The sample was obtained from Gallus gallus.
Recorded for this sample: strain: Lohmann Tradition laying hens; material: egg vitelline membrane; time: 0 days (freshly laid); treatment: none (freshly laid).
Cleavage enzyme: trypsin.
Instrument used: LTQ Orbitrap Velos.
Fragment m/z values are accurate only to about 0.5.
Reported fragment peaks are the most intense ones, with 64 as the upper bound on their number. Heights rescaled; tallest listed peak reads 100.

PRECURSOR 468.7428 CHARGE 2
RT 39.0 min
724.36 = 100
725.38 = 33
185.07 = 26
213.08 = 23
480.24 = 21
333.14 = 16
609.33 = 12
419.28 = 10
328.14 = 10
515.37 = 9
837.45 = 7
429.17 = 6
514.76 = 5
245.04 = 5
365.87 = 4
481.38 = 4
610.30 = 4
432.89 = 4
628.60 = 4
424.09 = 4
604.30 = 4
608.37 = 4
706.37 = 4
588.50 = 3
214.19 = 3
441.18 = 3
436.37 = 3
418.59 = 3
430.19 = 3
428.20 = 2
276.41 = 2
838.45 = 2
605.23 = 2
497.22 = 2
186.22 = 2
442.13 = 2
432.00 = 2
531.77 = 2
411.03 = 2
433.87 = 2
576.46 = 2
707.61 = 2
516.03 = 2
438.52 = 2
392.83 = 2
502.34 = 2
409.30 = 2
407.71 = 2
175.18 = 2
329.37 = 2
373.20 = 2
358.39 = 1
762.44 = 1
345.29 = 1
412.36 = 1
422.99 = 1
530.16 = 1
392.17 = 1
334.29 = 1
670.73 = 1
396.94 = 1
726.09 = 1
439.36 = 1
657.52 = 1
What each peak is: 185.07 (a2), 213.08 (b2), 328.14 (b3), 333.14 (y3), 419.28 (y7++), 480.24 (y4), 481.38 (y4 M+1), 604.30 (b5), 609.33 (y5), 610.30 (y5 M+1), 706.37 (y6-H2O), 724.36 (y6), 725.38 (y6 M+1), 837.45 (y7), 838.45 (y7 M+1)
Call: VLDEFGTR
Estimated probability: 99%
Elemental formula: C41H65N11O14
Monoisotopic mass: 935.4712 Da
Error: -0.2 ppm
Intensity explained: 70%
Backbone bonds with an ion: 5 of 7
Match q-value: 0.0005
Organism: Gallus gallus
Neutral mass: 935.471 Da